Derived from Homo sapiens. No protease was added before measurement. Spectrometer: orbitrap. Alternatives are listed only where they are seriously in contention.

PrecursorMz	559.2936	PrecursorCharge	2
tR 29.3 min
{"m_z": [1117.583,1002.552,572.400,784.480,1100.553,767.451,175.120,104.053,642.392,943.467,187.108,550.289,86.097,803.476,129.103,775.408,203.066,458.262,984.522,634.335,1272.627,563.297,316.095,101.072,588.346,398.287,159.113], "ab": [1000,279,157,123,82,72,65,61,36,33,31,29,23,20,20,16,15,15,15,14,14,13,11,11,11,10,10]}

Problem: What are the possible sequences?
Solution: DSMPDIRKR - 0.99

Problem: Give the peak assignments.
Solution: L/I immonium 86.10, M immonium 104.05, y1 175.12, b2 203.07, b3-H2O 316.10, internal IRK 398.29, y7 2+ 458.26, p-H2O 2+ 550.29, y4 572.40, y6-NH3 767.45, y6 784.48, b8 943.47, y8 1002.55, p 1117.58

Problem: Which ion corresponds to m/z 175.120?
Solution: m/z 175.120 is due to y1, that is, the last residue (R), charge 1+.

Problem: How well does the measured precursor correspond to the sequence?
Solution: The theoretical m/z is 559.2928, which gives an error of +1.5 ppm.

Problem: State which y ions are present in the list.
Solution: y1, y4, y6, y7 and y8.